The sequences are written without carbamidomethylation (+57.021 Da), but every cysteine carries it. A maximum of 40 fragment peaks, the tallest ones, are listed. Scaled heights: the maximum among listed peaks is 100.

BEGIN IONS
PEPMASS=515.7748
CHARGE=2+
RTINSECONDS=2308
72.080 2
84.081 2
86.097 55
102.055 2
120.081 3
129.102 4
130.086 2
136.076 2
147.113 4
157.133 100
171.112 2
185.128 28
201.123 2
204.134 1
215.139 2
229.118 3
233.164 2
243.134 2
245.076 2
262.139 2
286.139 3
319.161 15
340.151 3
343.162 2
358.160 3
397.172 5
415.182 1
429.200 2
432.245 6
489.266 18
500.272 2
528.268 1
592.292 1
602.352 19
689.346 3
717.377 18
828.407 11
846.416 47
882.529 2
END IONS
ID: AIEDLGLGDK, probability 99%
Chemical formula: C44H75N11O17
Matched intensity: 94%
Backbone bonds with an ion: 8 of 9
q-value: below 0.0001
Protein: UDP-glucose:glycoprotein glucosyltransferase (SMACR_03536, A0A8S9A3Y6)
Fragment ions: a2 = 157.133 | imm. L/I = 86.097 | y8 = 846.416 | b2 = 185.128 | y6 = 602.352 | y7 = 717.377 | y5 = 489.266 | y3 = 319.161 | y8-18 = 828.407 | y4 = 432.245 | y1-18 = 129.102 | y1 = 147.113 | int(IED-18) = 340.151 | int(IED) = 358.160 | int(DL) = 229.118 | int(DLG) = 286.139 | int(IE-28) = 215.139 | y2 = 262.139 | int(GLGD) = 343.162 | int(DL-28) = 201.123 | int(LG) = 171.112 | b4 = 429.200 | int(ED) = 245.076 | imm. K-17 = 84.081 | imm. E = 102.055 | y1-17 = 130.086 | int(IE) = 243.134 | int(EDLG) = 415.182

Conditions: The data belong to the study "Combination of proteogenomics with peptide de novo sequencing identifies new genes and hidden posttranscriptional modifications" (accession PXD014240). Species: Sordaria macrospora. Sample details: strain: R19027 (wild type); genotype: wild type; genome: PRJNA391581; material: mycelium; time: 7 days; medium: BMM liquid medium; method: trypsin digestion, pH 8. Peptides were generated by digestion with trypsin.